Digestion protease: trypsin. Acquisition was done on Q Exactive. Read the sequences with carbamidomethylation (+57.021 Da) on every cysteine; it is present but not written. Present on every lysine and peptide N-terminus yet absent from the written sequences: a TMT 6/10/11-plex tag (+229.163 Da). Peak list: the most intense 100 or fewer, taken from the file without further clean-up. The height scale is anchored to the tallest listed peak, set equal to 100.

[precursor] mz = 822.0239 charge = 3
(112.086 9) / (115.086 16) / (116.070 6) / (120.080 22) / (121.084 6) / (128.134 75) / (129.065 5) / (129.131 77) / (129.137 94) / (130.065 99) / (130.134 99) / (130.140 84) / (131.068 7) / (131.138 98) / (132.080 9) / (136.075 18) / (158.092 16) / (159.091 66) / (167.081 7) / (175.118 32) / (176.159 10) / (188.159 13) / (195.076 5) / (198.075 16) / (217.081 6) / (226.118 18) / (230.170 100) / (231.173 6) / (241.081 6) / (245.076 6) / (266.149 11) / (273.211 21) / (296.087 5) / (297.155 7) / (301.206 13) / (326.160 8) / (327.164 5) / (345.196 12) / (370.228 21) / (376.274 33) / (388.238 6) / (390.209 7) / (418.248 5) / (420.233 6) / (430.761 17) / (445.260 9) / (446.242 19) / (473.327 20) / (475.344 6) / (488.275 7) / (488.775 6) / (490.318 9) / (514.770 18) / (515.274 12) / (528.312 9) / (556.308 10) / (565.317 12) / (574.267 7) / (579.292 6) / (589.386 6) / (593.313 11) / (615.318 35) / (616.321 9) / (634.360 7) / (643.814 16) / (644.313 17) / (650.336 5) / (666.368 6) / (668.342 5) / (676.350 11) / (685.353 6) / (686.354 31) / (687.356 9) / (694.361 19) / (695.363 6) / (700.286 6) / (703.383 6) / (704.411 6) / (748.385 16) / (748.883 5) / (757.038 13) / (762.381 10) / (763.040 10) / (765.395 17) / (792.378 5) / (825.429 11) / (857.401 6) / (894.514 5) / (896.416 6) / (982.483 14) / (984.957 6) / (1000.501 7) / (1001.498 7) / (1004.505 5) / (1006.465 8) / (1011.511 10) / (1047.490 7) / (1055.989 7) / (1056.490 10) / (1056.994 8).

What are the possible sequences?
AS(ph)WES(ph)LDEEWRAPQAGSR
ID confidence: 0.99

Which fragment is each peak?
ion	m/z
Imm-R-17	112.086
reporter	128.134
reporter	129.131
reporter	129.137
reporter	130.134
reporter	130.140
reporter	131.138
y1-17	158.092
Imm-W	159.091
y1	175.118
whole tag	230.170
whole tag 13C	231.173
a1	273.211
int(APQ)	297.155
b1	301.206
b2-98	370.228
y4	390.209
y9^2	514.770
y9^2 13C	515.274
b3-98	556.308
y10^2	579.292
y6	615.318
y6 13C	616.321
y11^2	643.814
y11^2 13C	644.313
y7-18	668.342
b4-98	685.353
y7	686.354
y7 13C	687.356
y14-98^2	792.378
y8-17	825.429
y9-17	1011.511